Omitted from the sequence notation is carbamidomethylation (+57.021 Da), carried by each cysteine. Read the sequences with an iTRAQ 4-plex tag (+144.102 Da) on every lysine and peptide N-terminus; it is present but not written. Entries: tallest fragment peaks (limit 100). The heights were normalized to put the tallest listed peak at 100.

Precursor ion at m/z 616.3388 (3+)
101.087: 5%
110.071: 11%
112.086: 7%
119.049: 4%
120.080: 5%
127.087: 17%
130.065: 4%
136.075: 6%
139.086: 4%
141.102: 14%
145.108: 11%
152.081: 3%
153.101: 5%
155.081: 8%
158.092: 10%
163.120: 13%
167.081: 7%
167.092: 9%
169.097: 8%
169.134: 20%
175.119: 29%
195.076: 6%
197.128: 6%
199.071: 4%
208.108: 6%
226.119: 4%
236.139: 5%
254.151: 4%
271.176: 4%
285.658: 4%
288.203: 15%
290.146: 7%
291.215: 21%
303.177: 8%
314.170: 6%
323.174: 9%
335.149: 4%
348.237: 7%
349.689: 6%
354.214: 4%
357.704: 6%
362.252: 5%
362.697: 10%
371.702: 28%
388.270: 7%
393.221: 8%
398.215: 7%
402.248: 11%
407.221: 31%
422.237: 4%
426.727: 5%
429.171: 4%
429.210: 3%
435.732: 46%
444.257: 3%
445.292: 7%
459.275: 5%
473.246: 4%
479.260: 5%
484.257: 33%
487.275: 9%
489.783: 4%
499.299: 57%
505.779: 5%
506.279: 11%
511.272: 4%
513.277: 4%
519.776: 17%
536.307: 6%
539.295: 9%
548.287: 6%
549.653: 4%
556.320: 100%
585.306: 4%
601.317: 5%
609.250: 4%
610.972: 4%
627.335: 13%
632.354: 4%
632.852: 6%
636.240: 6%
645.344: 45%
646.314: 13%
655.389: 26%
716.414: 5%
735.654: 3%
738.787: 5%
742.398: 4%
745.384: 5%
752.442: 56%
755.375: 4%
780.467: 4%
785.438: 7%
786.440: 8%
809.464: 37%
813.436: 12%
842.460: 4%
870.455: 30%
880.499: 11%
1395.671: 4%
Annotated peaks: {"y1": 175.12, "y3": 303.18, "y4": 402.25, "y5": 499.30, "y6": 556.32, "y7": 655.39, "y8": 752.44, "y9": 809.46, "y10": 880.50, "b3": 487.28, "b5": 645.34, "b5 2+": 323.17, "b6": 742.40, "b6 2+": 371.70, "b7": 813.44, "b7 2+": 407.22, "b8": 870.46, "b8 2+": 435.73, "b9 2+": 484.26, "b10 2+": 519.78, "b11 2+": 548.29, "y1-NH3": 158.09, "y6-NH3": 539.30, "b4-H2O 2+": 285.66, "b5-H2O": 627.34, "b5-H2O 2+": 314.17, "b6-H2O 2+": 362.70, "b7-H2O 2+": 398.22, "b8-H2O 2+": 426.73, "a3": 459.28, "a7": 785.44, "a8": 842.46, "GP-CO internal": 127.09, "PA-CO internal": 141.10, "GP internal": 155.08, "PA internal": 169.10, "PV-CO internal": 169.13, "PV internal": 197.13, "GPA internal": 226.12, "GPV internal": 254.15, "PAGPV internal": 422.24, "PAGPVG internal": 479.26, "imm R-NH3": 112.09, "tag ion": 145.11}
Top hit: RGETGPAGPAGPVGPVGAR
Match confidence: 99%
Modified residues: only the fixed ones | Error: +0.8 ppm | Source protein: Collagen alpha-1(I) chain (COL1A1, P02452) | Observed mass: 1845.995 Da | Peptide ends: one end was not made by the enzyme

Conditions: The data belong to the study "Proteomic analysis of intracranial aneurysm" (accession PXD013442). Sample from Homo sapiens. Sample conditions: material: brain vessel tissue; groups in itraq mix: control and three intracranial aneurysm subgroups (pooled). Proteins were digested with trypsin. Fragmentation was carried out by HCD, with LTQ Orbitrap as the instrument.